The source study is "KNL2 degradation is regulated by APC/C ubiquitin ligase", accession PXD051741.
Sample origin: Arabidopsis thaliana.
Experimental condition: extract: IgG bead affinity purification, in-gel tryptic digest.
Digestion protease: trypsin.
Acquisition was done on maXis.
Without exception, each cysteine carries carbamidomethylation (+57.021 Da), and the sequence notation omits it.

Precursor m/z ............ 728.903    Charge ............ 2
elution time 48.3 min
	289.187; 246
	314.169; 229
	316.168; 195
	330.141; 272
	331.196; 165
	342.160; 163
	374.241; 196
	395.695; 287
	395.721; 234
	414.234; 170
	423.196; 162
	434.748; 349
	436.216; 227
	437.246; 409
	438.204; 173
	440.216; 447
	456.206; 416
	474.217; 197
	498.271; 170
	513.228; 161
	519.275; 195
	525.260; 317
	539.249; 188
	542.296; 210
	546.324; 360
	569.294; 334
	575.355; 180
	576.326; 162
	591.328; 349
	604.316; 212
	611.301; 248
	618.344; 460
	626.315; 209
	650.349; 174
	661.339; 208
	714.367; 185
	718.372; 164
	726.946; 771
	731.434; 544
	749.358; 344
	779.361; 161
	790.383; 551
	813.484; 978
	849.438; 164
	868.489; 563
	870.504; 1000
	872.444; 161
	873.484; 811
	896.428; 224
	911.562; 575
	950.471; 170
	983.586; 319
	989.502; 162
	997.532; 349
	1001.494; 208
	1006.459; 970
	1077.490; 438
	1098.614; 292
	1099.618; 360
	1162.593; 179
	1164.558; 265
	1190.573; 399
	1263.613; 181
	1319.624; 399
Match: SGTLDLGPAVTALNK
ID confidence: highly likely, 90%
Modifications: none; Share of listed intensity explained: 23%; Bond coverage: 6 of 14; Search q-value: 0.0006; Precursor neutral mass: 1455.791 Da
Explained peaks:
  374.241 y3
  456.206 b5-H2O
  474.217 b5
  546.324 y5
  569.294 b6-H2O
  626.315 b7-H2O
  813.484 y8
  870.504 y9
  983.586 y10
  1098.614 y11
  1099.618 y11 isotope